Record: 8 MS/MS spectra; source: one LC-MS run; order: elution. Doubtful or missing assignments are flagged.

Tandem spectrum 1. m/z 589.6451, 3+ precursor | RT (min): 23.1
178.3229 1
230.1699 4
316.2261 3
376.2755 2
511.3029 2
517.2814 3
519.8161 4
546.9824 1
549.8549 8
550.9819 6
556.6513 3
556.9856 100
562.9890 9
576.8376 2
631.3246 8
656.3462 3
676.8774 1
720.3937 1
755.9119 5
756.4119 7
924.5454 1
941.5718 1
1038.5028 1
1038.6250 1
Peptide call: (tmt)-SAENPPSGS(ph)VRK(tmt)
P(correct): 70%
Also possible: (tmt)-SAENPPS(ph)GSVRK(tmt) (confidence 25%)
Ions assigned (first sequence): 556.9856 precursor-H3PO4+++; 631.3246 b4; 519.8161 y8-H3PO4++; 230.1699 whole tag; 316.2261 y3++; 517.2814 b3; 576.8376 y9-H3PO4++; 376.2755 y1; 941.5718 y7-H3PO4; 1038.6250 y8-H3PO4; 676.8774 y11-H3PO4++; 1038.5028 b9-H3PO4

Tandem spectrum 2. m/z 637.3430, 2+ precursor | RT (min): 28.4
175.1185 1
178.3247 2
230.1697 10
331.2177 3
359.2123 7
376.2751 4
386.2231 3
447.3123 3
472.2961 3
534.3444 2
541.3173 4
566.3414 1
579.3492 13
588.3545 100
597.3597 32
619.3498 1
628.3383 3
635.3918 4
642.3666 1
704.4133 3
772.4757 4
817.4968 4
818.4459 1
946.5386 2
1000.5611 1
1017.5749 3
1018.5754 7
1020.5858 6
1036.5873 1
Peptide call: (tmt)-EIS(ph)TSAK(tmt)
P(correct): 98%
Also possible: none
Ions assigned: 588.3545 precursor-H3PO4++; 230.1697 whole tag; 359.2123 b1; 376.2751 y1; 817.4968 y6-H3PO4; 541.3173 b3-H3PO4; 635.3918 y4; 704.4133 y5-H3PO4; 628.3383 precursor-H2O++; 472.2961 b2; 331.2177 a1; 447.3123 y2; 534.3444 y3; 642.3666 b4-H3PO4

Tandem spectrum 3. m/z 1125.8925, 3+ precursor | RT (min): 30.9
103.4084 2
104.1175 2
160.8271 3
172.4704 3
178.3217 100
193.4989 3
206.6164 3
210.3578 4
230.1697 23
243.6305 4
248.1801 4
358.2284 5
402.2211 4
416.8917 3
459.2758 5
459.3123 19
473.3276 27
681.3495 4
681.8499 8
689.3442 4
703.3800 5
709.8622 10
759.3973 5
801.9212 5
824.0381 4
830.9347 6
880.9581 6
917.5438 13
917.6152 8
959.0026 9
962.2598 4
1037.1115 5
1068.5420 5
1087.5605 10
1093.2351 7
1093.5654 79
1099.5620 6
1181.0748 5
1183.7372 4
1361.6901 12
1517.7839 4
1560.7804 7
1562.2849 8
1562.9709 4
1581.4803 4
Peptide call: (tmt)-QK(tmt)SDAEEDGVTGS(ph)QDEEDSK(tmt)PK(tmt)
P(correct): 80%
Also possible: (tmt)-QK(tmt)SDAEEDGVT(ph)GSQDEEDSK(tmt)PK(tmt) (confidence 10%)
Ions assigned (first sequence): 473.3276 y2; 230.1697 whole tag; 459.3123 y4++; 917.5438 b4; 1361.6901 b8; 709.8622 b9++; 959.0026 y14-H3PO4++; 917.6152 y4; 1093.2351 precursor-H3PO4+++; 880.9581 y12-H3PO4++; 801.9212 y10-H3PO4++; 459.2758 b4++; 703.3800 y8++; 358.2284 b1; 1181.0748 y18-H3PO4++; 759.3973 b10++; 681.3495 b8++; 1517.7839 b10

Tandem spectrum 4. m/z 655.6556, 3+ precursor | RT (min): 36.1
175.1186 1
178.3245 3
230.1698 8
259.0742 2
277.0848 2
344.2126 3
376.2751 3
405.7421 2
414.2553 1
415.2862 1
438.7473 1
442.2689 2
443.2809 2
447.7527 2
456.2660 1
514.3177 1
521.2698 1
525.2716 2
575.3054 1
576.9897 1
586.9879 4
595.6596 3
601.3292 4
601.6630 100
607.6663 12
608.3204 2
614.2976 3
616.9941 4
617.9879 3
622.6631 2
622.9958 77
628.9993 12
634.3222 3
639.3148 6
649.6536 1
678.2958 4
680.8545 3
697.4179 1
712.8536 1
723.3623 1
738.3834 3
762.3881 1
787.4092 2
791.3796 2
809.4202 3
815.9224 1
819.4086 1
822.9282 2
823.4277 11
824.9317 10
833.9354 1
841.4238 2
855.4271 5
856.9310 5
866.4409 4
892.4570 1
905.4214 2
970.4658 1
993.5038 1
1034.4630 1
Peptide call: (tmt)-NVAGT(ph)RTM(ox)AVNC(mmts)K(tmt)
P(correct): 85%
Also possible: (tmt)-NVAGTRT(ph)M(ox)AVNC(mmts)K(tmt) (confidence 15%)
Ions assigned (first sequence): 622.9958 precursor-H3PO4+++; 230.1698 whole tag; 639.3148 y3; 376.2751 y1; 634.3222 precursor-CH4SO+++; 738.3834 y4; 344.2126 b1; 809.4202 y5; 443.2809 b2; 405.7421 b6-H3PO4++; 525.2716 y2; 514.3177 b3; 649.6536 precursor-H2O+++; 993.5038 y7-CH4SO; 456.2660 b7-H3PO4++; 892.4570 y6-CH4SO; 415.2862 a2; 712.8536 y11-H3PO4++; 762.3881 y12-H3PO4++

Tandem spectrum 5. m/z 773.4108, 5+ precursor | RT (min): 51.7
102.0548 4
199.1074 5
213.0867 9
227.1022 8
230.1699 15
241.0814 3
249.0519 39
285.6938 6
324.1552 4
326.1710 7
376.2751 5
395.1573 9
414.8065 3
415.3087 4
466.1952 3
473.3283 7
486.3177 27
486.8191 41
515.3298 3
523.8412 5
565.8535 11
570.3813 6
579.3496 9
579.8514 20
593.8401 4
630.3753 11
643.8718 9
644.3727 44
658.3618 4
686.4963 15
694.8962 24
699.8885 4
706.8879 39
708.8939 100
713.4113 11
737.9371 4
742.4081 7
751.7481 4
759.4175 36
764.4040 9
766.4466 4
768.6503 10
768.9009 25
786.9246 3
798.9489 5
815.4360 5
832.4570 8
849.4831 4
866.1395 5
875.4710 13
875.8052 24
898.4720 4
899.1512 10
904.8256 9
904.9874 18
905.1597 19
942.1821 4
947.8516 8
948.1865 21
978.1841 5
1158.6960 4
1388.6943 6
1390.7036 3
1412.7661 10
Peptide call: (tmt)-VK(tmt)PPPS(ph)PTTEGPSLQPDLAPEEAAGTQRPK(tmt)
P(correct): 90%
Also possible: none
Ions assigned: 706.8879 y11++; 904.9874 y15++; 230.1699 whole tag; 686.4963 b2; 1412.7661 y11; 764.4040 y20+++; 326.1710 internal-PDL; 742.4081 y12++; 473.3283 y2; 523.8412 b6-H3PO4++; 376.2751 y1; 798.9489 y13++; 815.4360 b11++; 737.9371 b10-H3PO4++; 766.4466 b11-H3PO4++; 593.8401 y9++; 898.4720 b13-H2O++; 658.3618 y10++; 102.0548 imm(E); 786.9246 b10++

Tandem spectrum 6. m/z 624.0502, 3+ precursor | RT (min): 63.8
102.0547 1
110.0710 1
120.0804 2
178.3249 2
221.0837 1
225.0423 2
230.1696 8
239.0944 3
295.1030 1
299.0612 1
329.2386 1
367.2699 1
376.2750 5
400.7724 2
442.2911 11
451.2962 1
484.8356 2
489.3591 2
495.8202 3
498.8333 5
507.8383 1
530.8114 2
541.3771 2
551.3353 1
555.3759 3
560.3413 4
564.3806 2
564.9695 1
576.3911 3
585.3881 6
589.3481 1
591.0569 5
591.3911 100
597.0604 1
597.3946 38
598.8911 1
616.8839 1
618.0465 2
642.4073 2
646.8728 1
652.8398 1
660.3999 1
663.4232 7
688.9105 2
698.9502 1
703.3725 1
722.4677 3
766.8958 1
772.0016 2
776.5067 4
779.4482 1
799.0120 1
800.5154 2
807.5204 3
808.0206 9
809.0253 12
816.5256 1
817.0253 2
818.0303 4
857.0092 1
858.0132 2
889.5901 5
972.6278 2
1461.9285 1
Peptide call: (tmt)-VNK(tmt)T(ph)LLSSLK(tmt)
P(correct): 99%
Also possible: none
Ions assigned: 591.3911 precursor-H3PO4+++; 442.2911 b4-H3PO4++; 230.1696 whole tag; 663.4232 y4; 498.8333 b5-H3PO4++; 376.2750 y1; 889.5901 y6; 776.5067 y5; 576.3911 y3; 722.4677 y9-H3PO4++; 555.3759 b6-H3PO4++; 400.7724 b3++; 618.0465 precursor-H2O+++; 489.3591 y2; 642.4073 b8-H3PO4++; 972.6278 y7-H3PO4; 329.2386 b1; 598.8911 b7-H3PO4++; 295.1030 internal-T(ph)L; 698.9502 b9-H3PO4++

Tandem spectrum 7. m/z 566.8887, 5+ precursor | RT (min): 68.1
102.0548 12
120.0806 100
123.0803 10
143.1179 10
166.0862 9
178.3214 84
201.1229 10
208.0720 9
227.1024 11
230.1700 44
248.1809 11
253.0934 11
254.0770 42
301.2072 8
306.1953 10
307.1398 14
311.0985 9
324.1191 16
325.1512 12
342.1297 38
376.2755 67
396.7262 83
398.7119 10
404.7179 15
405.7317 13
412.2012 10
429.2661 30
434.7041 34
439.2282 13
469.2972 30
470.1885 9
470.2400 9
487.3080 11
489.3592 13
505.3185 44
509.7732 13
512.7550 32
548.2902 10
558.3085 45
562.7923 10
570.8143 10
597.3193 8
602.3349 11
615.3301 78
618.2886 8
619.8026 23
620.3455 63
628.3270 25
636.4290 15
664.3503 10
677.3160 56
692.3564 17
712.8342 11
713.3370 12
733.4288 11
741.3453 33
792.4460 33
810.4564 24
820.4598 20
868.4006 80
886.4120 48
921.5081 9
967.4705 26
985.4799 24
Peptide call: (tmt)-RGS(ph)VVSEVDDAGISDLTSLDEK(tmt)
P(correct): 95%
Also possible: none
Ions assigned: 376.2755 y1; 620.3455 y3; 677.3160 b10++; 505.3185 y2; 230.1700 whole tag; 741.3453 b12++; 512.7550 b7++; 628.3270 b10-H3PO4++; 619.8026 b9++; 820.4598 y5; 692.3564 b12-H3PO4++; 404.7179 b5++; 439.2282 b6-H2O++; 102.0548 imm(E); 713.3370 b11++ isotope; 733.4288 y4; 602.3349 y3-H2O; 487.3080 y2-H2O; 712.8342 b11++; 306.1953 b4-H3PO4++; 570.8143 b9-H3PO4++; 921.5081 y6

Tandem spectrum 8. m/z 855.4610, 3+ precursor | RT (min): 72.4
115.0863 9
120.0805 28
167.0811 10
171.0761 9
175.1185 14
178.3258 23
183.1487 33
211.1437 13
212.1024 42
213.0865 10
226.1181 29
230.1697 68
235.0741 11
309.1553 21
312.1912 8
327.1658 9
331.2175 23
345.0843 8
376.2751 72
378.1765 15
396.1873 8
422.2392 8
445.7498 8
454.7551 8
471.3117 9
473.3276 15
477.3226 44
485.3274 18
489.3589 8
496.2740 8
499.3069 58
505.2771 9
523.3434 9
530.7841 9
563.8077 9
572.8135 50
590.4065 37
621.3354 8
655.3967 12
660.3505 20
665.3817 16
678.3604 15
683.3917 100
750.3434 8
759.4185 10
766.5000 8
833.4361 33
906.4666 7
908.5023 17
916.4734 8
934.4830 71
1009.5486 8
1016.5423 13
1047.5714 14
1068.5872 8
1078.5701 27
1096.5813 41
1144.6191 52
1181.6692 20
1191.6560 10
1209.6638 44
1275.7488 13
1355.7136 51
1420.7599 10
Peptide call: (tmt)-TPAPSPQTSLPNPITY(ph)LTK(tmt)
P(correct): 99%
Also possible: none
Ions assigned: 683.3917 b5; 376.2751 y1; 934.4830 y5; 230.1697 whole tag; 499.3069 b3; 1144.6191 y7; 1355.7136 y9; 572.8135 y7++; 1209.6638 b10; 477.3226 y2; 212.1024 internal-PN; 1096.5813 b9; 590.4065 y3; 833.4361 y4; 183.1487 internal-LP-CO; 226.1181 internal-PQ; 1078.5701 b9-H2O; 331.2175 b1; 309.1553 internal-PNP; 1181.6692 a10; 908.5023 b7; 665.3817 b5-H2O; 678.3604 y9++; 1047.5714 y6; 211.1437 internal-LP; 655.3967 a5; 1420.7599 b12; 1191.6560 b10-H2O; 327.1658 internal-PQT; 563.8077 y7-H2O++; 471.3117 a3; 312.1912 internal-PIT; 1068.5872 a9; 422.2392 internal-LPNP; 916.4734 y5-H2O; 345.0843 internal-TY(ph); 1009.5486 b8

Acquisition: The analysed material came from Mus musculus. Conditions of this sample: strain: C57BL/6J; material: quadriceps muscle; extract: TiO2 phosphopeptide enrichment (acetyl-lysine flow-through); sex: female; mixed groups: young, aged, aged + Corylin, pooled reference. Proteins were digested with trypsin. Data were collected on Orbitrap Fusion Lumos.